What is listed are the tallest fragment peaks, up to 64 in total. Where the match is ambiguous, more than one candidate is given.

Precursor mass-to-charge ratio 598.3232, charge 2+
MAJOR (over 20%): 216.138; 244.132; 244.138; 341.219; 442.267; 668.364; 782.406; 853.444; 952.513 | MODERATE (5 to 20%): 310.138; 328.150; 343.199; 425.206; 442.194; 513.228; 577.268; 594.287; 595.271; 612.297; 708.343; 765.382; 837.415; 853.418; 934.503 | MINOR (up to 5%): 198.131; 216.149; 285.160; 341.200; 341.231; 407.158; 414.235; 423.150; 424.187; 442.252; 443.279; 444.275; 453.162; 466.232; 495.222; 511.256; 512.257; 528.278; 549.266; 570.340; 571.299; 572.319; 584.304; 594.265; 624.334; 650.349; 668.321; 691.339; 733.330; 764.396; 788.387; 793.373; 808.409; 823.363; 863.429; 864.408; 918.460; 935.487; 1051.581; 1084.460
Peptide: (cam)-SVVANPETPPK
Certainty: medium, 65%
Neutral mass: 1194.632 Da
Assignments: [(244.132, "b2+"), (328.150, "int. PET"), (341.219, "y3+"), (343.199, "b3+"), (414.235, "b4+"), (425.206, "int. PETP"), (442.194, "int. NPET"), (442.267, "y4+"), (511.256, "b5-NH3+"), (528.278, "b5+"), (650.349, "y6-H2O+"), (668.364, "y6+"), (764.396, "y7-H2O+"), (765.382, "y7-NH3+"), (782.406, "y7+"), (837.415, "b8-H2O+"), (853.444, "y8+"), (934.503, "y9-H2O+"), (935.487, "y9-NH3+"), (952.513, "y9+"), (1051.581, "y10+")]

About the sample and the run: The sample was digested using trypsin. The instrument in this experiment was timsTOF Pro.